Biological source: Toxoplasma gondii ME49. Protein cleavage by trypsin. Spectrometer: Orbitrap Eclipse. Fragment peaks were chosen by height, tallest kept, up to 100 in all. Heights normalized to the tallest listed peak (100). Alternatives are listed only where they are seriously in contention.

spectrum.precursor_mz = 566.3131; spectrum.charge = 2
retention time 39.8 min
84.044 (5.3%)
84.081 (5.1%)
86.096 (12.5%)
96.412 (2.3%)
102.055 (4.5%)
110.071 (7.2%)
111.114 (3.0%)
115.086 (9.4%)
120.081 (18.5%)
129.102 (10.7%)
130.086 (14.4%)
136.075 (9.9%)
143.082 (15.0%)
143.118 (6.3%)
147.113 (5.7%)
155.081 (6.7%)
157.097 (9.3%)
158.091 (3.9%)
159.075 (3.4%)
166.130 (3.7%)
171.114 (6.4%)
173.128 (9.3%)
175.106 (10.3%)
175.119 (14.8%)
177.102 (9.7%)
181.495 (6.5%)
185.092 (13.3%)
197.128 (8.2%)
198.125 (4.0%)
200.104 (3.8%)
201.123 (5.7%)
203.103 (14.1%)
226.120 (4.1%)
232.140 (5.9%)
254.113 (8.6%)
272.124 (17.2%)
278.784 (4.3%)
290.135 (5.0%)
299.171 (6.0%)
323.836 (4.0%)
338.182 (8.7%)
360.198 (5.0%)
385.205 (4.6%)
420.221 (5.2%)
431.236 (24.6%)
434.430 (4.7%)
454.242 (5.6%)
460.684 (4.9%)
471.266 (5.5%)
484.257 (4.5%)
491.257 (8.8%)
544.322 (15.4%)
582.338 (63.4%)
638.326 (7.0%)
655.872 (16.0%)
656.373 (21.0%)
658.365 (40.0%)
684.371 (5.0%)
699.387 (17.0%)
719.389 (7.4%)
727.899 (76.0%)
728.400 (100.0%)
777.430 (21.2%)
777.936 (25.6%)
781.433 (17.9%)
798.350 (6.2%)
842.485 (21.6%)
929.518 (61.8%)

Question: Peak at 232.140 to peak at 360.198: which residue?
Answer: Delta = 128.058; match: glutamine (Q) (residue mass 128.059).

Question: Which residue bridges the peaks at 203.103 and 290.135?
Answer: With a residue mass of 87.032, serine (S) matches the gap of 87.032.

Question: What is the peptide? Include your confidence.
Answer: TTSLANLAQGR
Estimated probability: 0.90

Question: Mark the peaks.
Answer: 84.044 [Imm-Q-NH3] | 86.096 [Imm-L/I] | 158.091 [y1-NH3] | 175.106 [a2] | 175.119 [y1] | 185.092 [b2-H2O] | 203.103 [b2] | 232.140 [y2] | 272.124 [b3-H2O] | 290.135 [b3] | 299.171 [internal LAN] | 360.198 [y3] | 385.205 [b4-H2O] | 431.236 [y4] | 544.322 [y5] | 658.365 [y6] | 842.485 [y8] | 929.518 [y9]

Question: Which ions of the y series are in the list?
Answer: y1, y2, y3, y4, y5, y6, y8 and y9.

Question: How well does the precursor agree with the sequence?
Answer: m/z (calc) = 566.3095; error = +6.4 ppm.

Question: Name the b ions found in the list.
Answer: b2 and b3.